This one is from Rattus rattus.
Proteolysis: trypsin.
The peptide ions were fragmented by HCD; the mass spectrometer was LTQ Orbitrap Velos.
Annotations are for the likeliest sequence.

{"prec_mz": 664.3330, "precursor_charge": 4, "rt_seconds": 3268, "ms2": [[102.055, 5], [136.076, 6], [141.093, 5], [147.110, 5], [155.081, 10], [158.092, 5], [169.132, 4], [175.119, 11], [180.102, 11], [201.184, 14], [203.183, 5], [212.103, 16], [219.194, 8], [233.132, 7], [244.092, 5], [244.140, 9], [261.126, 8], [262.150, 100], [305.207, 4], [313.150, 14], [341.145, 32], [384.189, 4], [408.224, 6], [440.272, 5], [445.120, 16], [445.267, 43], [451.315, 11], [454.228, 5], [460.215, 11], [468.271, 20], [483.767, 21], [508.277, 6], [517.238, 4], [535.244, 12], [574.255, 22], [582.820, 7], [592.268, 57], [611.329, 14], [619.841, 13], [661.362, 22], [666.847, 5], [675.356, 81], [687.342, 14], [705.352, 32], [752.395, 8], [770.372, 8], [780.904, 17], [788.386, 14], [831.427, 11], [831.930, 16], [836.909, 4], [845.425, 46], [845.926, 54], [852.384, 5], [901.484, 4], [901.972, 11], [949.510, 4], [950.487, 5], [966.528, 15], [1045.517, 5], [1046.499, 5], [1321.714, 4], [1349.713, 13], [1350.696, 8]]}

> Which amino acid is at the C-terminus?
R = arginine.

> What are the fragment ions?
175.119 -> y1, 262.150 -> y2, 535.244 -> y5, 592.268 -> y6, 705.352 -> y7, 852.384 -> y8, 468.271 -> b1, 966.528 -> b5, 483.767 -> b5++, 582.820 -> b7++, 611.329 -> b8++, 1349.713 -> b9, 675.356 -> b9++, 752.395 -> b11++, 780.904 -> b12++, 845.425 -> b13++, 901.972 -> b14++, 158.092 -> y1-NH3, 244.140 -> y2-H2O, 460.215 -> y4-H2O, 517.238 -> y5-H2O, 574.255 -> y6-H2O, 687.342 -> y7-H2O, 788.386 -> y8-CH4SO, 901.484 -> y9-CH4SO, 949.510 -> b5-NH3, 666.847 -> b9-NH3++, 836.909 -> b13-NH3++, 440.272 -> a1, 1321.714 -> a9, 155.081 -> int. PG, 212.103 -> int. PGG, 233.132 -> int. LM(+15.99)-CO, 244.092 -> int. GGE, 261.126 -> int. LM(+15.99), 341.145 -> int. PGGE, 384.189 -> int. PTGQ, 454.228 -> int. PGGEL, 102.055 -> imm E, 136.076 -> imm Y, 305.207 -> whole tag, 845.926 -> b13++ M+1, 1350.696 -> b9 M+1

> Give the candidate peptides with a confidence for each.
(+304.21)-YLNRDPTGQPGGELM(+15.99)LGGTDSR (0.99)

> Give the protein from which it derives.
Cathepsin D (Ctsd, P24268, Rattus norvegicus), residues 227 to 248.

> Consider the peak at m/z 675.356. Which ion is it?
m/z 675.356 represents b9++, namely the first 9 residues (YLNRDPTGQ), charge 2+.

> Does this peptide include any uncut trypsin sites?
1: after R4.